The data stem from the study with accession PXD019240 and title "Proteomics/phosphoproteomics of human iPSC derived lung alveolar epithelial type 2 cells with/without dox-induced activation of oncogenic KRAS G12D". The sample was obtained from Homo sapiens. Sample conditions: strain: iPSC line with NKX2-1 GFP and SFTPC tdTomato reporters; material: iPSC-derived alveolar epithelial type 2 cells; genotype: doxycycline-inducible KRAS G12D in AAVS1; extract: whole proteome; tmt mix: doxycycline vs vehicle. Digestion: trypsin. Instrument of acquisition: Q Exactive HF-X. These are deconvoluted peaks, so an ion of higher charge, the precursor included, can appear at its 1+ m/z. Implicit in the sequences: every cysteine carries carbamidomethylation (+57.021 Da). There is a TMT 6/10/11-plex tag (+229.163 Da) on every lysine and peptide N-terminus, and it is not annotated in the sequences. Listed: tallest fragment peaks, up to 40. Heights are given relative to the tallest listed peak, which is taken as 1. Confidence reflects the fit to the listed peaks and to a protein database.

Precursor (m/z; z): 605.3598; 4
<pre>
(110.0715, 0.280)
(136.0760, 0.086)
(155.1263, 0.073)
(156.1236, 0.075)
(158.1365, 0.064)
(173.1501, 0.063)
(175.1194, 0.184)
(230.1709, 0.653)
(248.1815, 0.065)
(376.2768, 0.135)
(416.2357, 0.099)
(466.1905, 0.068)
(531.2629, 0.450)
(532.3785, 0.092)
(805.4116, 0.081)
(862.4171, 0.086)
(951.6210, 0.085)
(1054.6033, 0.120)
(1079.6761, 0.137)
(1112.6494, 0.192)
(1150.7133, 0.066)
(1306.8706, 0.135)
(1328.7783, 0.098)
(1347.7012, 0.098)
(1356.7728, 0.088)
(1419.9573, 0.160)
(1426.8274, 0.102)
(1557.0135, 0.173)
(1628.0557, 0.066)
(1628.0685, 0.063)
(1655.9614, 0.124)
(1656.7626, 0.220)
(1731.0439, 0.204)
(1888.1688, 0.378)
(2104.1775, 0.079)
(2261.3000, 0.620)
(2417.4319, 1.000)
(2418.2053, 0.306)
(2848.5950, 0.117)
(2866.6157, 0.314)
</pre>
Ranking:
1. ADDPYAHLSKKEK	confident
Modified residues: only the fixed ones | Error: +0.5 ppm | Intensity explained: 36% | Bond coverage: 7 of 12 | Protein match: ATP-binding cassette sub-family F member 1 (ABCF1, Q8NE71) | Taxon: Homo sapiens | Residues the ladder does not order: A1-D2, P4-Y5, S9-E12
Interpreted peaks:
110.07,H immonium
136.08,Y immonium
230.17,cleaved tag
376.28,y1+
416.24,b2+
531.26,b3+
862.42,b6+
1306.87,y5+
1419.96,y6+
1557.01,y7+
1628.06,y8+
1888.17,y10+